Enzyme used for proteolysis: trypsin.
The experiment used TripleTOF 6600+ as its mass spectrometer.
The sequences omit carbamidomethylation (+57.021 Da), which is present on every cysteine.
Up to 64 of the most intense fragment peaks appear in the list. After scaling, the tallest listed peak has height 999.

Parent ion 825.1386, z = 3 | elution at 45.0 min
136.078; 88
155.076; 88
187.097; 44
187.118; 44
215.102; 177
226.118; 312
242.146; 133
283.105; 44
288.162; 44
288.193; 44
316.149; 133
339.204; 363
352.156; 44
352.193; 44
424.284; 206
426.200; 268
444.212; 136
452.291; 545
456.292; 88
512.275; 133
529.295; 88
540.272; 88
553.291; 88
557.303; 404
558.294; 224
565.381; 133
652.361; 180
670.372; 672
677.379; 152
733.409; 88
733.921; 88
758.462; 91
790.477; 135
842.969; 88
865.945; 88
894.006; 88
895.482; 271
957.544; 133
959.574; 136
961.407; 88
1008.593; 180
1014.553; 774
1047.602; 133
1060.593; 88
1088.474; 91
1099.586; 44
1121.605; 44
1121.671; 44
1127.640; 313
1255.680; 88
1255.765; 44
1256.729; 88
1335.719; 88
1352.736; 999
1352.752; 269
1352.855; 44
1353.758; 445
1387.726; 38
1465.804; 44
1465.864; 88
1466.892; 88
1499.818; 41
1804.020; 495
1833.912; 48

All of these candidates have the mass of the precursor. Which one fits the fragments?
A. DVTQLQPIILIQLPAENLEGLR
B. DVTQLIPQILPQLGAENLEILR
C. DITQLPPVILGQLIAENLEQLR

Final answer: B, DVTQLIPQILPQLGAENLEILR.

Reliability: near certain, 99%
Fragment assignments: 215.102 b2 | 226.118 int. PQ | 316.149 b3 | 339.204 int. IPQ | 426.200 b4-H2O | 444.212 b4 | 529.295 a5 | 540.272 b5-NH3 | 557.303 b5 | 652.361 b6-H2O | 670.372 b6 | 733.409 y13^2+ | 894.006 y16-NH3^2+ | 895.482 b8 | 957.544 y8 | 1008.593 b9 | 1014.553 y9 | 1121.671 b10 | 1127.640 y10 | 1255.680 y11 | 1335.719 y12-NH3 | 1352.752 y12 | 1353.758 y12 isotope | 1465.864 y13 | 1499.818 b14-NH3 | 1804.020 y16